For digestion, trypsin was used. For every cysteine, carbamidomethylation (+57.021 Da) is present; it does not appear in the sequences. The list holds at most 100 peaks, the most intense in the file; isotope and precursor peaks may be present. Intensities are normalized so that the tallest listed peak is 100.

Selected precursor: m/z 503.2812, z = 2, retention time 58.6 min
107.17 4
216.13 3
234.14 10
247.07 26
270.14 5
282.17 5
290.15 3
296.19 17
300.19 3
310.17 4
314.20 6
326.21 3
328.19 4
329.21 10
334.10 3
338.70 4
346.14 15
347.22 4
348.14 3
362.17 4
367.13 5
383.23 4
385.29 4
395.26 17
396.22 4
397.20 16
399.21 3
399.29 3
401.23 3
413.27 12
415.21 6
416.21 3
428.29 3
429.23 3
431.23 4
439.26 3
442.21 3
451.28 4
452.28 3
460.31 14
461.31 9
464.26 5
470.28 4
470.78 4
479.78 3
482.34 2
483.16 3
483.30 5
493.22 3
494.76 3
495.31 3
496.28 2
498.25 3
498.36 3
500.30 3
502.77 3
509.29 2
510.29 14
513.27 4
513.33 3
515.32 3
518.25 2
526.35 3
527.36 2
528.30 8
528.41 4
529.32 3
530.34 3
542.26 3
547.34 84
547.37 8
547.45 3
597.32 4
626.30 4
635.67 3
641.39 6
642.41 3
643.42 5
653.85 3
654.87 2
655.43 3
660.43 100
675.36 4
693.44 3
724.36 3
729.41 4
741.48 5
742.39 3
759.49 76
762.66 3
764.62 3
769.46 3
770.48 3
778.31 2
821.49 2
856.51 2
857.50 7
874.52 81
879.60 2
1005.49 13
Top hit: MDVISLISK
Confidence: almost certain
Mods: none; Chemical formula: C44H80N10O14S; Precursor error: -9.7 ppm; Backbone bonds with an ion: 6 of 8; Measured neutral mass: 1004.548 Da
Interpreted peaks:
660.43,y6
547.34,y5
874.52,y8
759.49,y7
247.07,b2
346.14,b3
460.31,y4
413.27,internal VISL
329.21,y3-H2O
857.50,y8-NH3
741.48,y7-H2O
347.22,y3
328.19,internal DVI
642.41,y6-H2O
300.19,internal VIS
216.13,y2-H2O
856.51,y8-H2O